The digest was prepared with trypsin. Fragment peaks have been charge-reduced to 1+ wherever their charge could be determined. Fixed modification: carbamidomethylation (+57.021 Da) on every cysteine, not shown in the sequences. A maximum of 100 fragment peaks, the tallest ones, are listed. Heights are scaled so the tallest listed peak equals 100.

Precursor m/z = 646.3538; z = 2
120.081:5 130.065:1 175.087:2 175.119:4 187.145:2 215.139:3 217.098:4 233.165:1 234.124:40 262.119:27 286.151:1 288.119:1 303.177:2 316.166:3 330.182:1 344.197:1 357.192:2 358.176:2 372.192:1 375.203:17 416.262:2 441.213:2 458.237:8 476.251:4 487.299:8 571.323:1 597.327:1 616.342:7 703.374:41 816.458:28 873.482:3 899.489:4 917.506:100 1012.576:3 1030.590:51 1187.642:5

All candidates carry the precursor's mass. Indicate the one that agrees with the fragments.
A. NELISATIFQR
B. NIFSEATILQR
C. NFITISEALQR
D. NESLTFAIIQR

C
Tally of matched b and y ions: 2 for A, 5 for B, 12 for C and 3 for D.

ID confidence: 0.99
Marked peaks: 120.081 imm F | 175.119 y_1+ | 187.145 internal IT-CO | 215.139 internal IT | 234.124 a_2+ | 262.119 b_2+ | 286.151 y_2-NH3+ | 288.119 internal SEA | 303.177 y_2+ | 357.192 b_3-H2O+ | 358.176 b_3-NH3+ | 375.203 b_3+ | 416.262 y_3+ | 458.237 b_4-H2O+ | 476.251 b_4+ | 487.299 y_4+ | 571.323 b_5-H2O+ | 616.342 y_5+ | 703.374 y_6+ | 816.458 y_7+ | 899.489 y_8-H2O+ | 917.506 y_8+ | 1012.576 y_9-H2O+ | 1030.590 y_9+